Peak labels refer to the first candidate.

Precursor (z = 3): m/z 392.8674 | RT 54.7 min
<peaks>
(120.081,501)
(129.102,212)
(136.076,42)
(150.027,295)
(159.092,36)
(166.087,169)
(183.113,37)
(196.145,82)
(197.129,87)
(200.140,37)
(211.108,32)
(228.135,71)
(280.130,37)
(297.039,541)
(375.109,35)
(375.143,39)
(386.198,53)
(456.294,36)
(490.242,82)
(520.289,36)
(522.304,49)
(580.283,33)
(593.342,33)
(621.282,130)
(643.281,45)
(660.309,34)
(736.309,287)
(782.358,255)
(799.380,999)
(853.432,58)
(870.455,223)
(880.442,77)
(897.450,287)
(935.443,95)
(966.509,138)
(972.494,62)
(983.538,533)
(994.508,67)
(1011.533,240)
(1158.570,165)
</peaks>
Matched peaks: 490.242 -> y3+, 621.282 -> y4+, 736.309 -> y5+, 935.443 -> y7+, 972.494 -> b8+, 159.092 -> imm. W
Best hit: QIAKDMERW
Match confidence: 99%
Other contenders: none close
PTMs: none | Chemical formula: C51H81N15O15S | Share of listed intensity explained: 11% | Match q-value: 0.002 | Neutral mass: 1175.580 Da

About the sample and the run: The sample comes from Homo sapiens. Recorded for this sample: material: primary tumor tissue (colon); clinical group: gastrointestinal stromal tumor; extract: HLA class I peptides (W6/32 immunoprecipitation). Data were acquired on peptides that had not been treated with a protease. Measurements were performed with Orbitrap Ascend as the instrument.